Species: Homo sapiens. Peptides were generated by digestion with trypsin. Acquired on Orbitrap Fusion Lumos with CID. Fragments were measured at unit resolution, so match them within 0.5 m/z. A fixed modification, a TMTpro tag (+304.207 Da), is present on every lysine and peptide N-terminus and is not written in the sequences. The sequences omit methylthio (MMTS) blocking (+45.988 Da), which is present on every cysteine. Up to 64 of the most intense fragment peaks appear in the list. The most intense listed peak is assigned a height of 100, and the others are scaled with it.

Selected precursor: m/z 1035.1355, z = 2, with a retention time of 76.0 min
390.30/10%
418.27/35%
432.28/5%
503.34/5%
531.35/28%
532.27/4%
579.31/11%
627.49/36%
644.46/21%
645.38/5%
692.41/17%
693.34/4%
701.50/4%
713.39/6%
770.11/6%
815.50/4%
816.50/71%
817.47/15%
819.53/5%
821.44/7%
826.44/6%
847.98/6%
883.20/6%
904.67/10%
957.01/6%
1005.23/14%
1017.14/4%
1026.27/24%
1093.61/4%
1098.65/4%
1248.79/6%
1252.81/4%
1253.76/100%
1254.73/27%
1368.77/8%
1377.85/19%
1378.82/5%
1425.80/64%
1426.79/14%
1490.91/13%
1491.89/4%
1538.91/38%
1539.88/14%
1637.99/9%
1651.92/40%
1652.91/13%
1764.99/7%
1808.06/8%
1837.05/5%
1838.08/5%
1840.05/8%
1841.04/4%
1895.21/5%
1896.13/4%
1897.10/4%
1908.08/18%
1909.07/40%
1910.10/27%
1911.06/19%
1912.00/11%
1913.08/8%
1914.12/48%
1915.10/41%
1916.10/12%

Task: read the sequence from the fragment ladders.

The precursor sits at m/z 1035.1355 with charge 2+, so the neutral mass is 2068.256 Da.

y ladder (C-terminus first), start = water + proton (19.018):
y? 432.28: +413.26 = an unread stretch
y? 579.31: +147.03 = F
y? 692.41: +113.10 = L/I
y? 821.44: +129.03 = E
y? 1253.76: +432.32 = K(+304.21)
y? 1368.77: +115.01 = D
y? 1425.80: +57.03 = G
y? 1538.91: +113.11 = L/I
y? 1651.92: +113.01 = L/I
From the final y ion to the full peptide (MH+): 417.34 = L/I with the terminal +304.21

b ladder, starting at 1.007 for a proton, read from the N-terminus:
b1 418.27: +417.26 = L/I with the terminal +304.21
b2 531.35: +113.08 = L/I
b3 644.46: +113.11 = L/I
b4 701.50: +57.04 = G
b5 816.50: +115.00 = D
b6 1248.79: +432.29 = K(+304.21)
b7 1377.85: +129.06 = E
b8 1490.91: +113.06 = L/I
b9 1637.99: +147.08 = F
b11 1808.06: +170.07 = a gap (could be A + V, or G + L/I, in either order)
b12 1895.21: +87.15 = S
Last b ion to MH+ minus water: 156.04 = R

What the steps support is LLLGDKELF{170.07}SR; they leave the rest open. L is written for L/I.

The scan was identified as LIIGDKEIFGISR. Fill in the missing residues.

170.07: GI, 170.106 by calculation
Its calculated mass is 2068.254 Da, and the precursor gives 2068.256.

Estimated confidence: 99%
Fragment assignments: a1 (390.30), b1 (418.27), y4 (432.28), a2 (503.34), b2 (531.35), b2 isotope (532.27), y5 (579.31), y8++ (627.49), b3 (644.46), b3 isotope (645.38), y6 (692.41), y6 isotope (693.34), b4 (701.50), y10++ (713.39), y11++ (770.11), b5 (816.50), b5 isotope (817.47), b9++ (819.53), y7 (821.44), y12++ (826.44), b10++ (847.98), b11++ (904.67), prec-H2O++ (1026.27), b6 (1248.79), y8 (1253.76), y8 isotope (1254.73), y9 (1368.77), b7 (1377.85), b7 isotope (1378.82), y10 (1425.80), y10 isotope (1426.79), b8 (1490.91), b8 isotope (1491.89), y11 (1538.91), y11 isotope (1539.88), b9 (1637.99), y12 (1651.92), y12 isotope (1652.91), b11 (1808.06), b12 (1895.21), b12 isotope (1896.13)